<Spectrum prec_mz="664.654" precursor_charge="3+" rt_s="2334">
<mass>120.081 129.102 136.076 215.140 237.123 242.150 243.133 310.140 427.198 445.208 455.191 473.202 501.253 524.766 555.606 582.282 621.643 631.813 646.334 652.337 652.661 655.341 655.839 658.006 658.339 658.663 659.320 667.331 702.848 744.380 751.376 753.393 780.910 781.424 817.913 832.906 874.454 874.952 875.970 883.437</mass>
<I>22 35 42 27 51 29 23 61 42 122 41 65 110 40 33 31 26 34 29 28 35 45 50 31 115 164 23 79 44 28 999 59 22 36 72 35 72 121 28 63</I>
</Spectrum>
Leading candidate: EPTYPAAVDWHAYASSVK
Confidence: 0.90
Could also be: nothing close
Chemical formula: C92H130N22O28
Monoisotopic mass: 1990.9425 Da
Residues the ladder does not order: W10-K18
Fragment matches:
mz,ion
129.102,y(1)-H2O
136.076,immonium Y
242.150,int(AAV)
310.140,b(3)-H2O
473.202,b(4)-H2O
524.766,y(9) 2+
555.606,y(15) 3+
582.282,y(10) 2+
621.643,y(17) 3+
631.813,y(11) 2+
667.331,y(12) 2+
702.848,y(13) 2+
751.376,y(14) 2+
832.906,y(15) 2+
883.437,y(16) 2+

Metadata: Recorded for this sample: run type: standard. Fragment ions were generated by HCD. Material: synthetic peptides.